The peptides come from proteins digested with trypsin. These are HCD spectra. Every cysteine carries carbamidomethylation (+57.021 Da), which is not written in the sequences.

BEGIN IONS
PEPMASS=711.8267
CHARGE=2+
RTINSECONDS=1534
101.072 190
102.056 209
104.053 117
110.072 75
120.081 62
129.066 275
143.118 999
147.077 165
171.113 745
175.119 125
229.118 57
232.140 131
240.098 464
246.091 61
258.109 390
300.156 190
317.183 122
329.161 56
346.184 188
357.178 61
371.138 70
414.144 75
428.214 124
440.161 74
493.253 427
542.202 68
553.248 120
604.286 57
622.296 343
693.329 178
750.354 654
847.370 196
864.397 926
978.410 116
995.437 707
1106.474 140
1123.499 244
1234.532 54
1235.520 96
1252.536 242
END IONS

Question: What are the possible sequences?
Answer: AVEQMNGAEFNGR (prob. 99%)

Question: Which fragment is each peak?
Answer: 101.072: imm. Q, 102.056: imm. E, 104.053: imm. M, 120.081: imm. F, 129.066: GA internal, 143.118: a2+, 171.113: b2+, 175.119: y1+, 229.118: VE internal, 232.140: y2+, 240.098: EQ-H2O internal, 246.091: MN internal, 258.109: EQ internal, 300.156: b3+, 329.161: y3-NH3+, 346.184: y3+, 357.178: VEQ internal, 428.214: b4+, 493.253: y4+, 553.248: y10-H2O++, 604.286: y5-H2O+, 622.296: y5+, 693.329: y6+, 750.354: y7+, 847.370: y8-NH3+, 864.397: y8+, 978.410: y9-NH3+, 995.437: y9+, 1106.474: y10-NH3+, 1123.499: y10+, 1234.532: y11-H2O+, 1235.520: y11-NH3+, 1252.536: y11+

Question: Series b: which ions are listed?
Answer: b2, b3 and b4.